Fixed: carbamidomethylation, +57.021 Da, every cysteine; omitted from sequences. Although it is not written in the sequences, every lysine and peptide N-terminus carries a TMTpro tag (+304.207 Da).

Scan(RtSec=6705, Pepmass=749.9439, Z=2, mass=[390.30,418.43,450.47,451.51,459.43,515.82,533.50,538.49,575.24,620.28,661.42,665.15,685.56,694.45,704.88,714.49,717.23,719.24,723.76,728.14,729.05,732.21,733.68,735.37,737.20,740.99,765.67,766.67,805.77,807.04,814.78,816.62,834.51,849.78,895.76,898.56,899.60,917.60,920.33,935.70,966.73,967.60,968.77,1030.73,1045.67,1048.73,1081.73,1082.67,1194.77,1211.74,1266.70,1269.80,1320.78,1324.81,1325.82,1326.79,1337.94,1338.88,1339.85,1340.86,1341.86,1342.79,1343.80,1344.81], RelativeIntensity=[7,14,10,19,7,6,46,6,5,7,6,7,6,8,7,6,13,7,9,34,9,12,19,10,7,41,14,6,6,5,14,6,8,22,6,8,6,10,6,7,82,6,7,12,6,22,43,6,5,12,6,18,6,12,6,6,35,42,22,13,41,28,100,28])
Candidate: LDSLTTLYLR
Certainty: 99%
Next best: -
PTMs: only the fixed ones | Share of listed intensity explained: 37% | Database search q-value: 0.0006 | Source protein: Leucine-rich repeat protein SHOC-2 (Shoc2, O88520) | Residues: 191-200 | Taxon: Mus musculus
Matched peaks: 451.51 y3, 966.73 y8, 1081.73 y9, 418.43 b1, 533.50 b2, 733.68 b4, 834.51 b5, 935.70 b6, 1048.73 b7, 1211.74 b8, 1324.81 b9, 816.62 b5-H2O, 917.60 b6-H2O, 1030.73 b7-H2O, 1194.77 b8-NH3, 740.99 prec-H2O 2+, 967.60 y8 iso1, 1082.67 y9 iso1, 1325.82 b9 iso1

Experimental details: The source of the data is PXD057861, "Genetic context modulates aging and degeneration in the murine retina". Sample origin: Mus musculus. Sample conditions: material: retina; mixed conditions: nine mouse strains at 4, 12 and 18 months, both sexes, plus pooled carrier channel. The peptides result from digestion with trypsin. Spectra from Orbitrap Eclipse, fragmentation method CID. Fragment m/z values are accurate only to about 0.5.